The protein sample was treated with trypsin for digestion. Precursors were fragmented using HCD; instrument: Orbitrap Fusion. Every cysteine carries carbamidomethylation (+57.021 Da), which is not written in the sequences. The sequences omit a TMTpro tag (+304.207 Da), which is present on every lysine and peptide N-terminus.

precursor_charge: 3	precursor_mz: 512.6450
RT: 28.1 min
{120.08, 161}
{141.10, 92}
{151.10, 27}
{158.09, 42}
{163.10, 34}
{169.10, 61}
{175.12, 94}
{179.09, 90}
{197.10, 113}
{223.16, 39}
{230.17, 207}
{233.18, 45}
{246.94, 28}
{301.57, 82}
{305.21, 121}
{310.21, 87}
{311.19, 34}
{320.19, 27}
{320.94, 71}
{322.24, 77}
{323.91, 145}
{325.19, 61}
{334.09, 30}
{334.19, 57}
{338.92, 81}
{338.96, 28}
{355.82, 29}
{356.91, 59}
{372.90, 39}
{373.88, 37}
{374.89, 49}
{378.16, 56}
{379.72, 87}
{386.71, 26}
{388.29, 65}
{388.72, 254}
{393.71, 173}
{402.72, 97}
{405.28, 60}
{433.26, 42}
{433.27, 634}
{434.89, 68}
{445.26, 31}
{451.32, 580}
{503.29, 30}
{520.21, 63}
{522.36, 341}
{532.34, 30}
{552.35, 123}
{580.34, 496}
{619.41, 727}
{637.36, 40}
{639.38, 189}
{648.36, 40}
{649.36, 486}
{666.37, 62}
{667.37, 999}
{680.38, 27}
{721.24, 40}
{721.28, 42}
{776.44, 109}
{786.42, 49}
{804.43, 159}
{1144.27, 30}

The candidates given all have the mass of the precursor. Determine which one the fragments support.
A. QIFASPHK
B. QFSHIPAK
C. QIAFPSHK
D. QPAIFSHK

Candidate B.

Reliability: 0.99
Peaks accounted for: 120.08 immonium F, 141.10 int. PA-CO, 169.10 int. PA, 305.21 cleaved tag, 310.21 y3^2+, 393.71 b4-H2O^2+, 402.72 b4^2+, 405.28 a1, 433.27 b1, 451.32 y1, 522.36 y2, 552.35 a2, 580.34 b2, 619.41 y3, 639.38 a3, 649.36 b3-H2O, 667.37 b3, 776.44 a4, 786.42 b4-H2O, 804.43 b4